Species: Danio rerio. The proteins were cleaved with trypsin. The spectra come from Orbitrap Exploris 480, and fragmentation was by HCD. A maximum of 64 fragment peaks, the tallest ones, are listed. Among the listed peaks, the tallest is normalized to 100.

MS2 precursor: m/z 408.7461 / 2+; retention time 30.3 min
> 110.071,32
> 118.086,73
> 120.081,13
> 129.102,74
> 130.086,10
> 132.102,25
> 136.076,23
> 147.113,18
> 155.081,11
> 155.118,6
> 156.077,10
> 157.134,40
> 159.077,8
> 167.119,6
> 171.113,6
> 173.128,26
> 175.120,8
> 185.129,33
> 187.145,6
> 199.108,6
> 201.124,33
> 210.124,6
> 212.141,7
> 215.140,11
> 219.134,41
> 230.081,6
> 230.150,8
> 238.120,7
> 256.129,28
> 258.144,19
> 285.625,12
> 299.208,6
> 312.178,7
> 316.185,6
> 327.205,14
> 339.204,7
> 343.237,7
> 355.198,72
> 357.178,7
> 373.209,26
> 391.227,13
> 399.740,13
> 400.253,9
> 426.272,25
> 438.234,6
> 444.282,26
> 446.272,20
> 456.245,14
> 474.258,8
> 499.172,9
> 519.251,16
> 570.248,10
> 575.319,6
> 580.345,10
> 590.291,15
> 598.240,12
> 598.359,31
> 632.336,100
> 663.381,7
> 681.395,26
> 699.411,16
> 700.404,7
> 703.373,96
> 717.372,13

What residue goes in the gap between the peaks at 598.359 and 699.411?
Measured gap 101.052 versus residue mass 101.048: a match to threonine (T).

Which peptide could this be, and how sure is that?
1) KTITPGTV [95%]

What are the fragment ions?
118.086 = y1, 355.198 = y4-H2O, 219.134 = y2, 201.124 = y2-H2O, 598.359 = b6, 256.129 = internal-TPG, 373.209 = y4, 681.395 = b7-H2O, 444.282 = b4, 426.272 = b4-H2O, 258.144 = y3-H2O, 699.411 = b7, 456.245 = y5-H2O, 399.740 = precursor-H2O 2+, 580.345 = b6-H2O, 474.258 = y5, 230.150 = b2, 357.178 = internal-TPGT, 238.120 = internal-TPG-H2O, 212.141 = b2-H2O, 343.237 = b3, 316.185 = internal-TIT

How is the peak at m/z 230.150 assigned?
m/z 230.150 is identified as b2, representing the first 2 residues (KT), charge 1+.

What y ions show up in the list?
y1, y2, y4 and y5.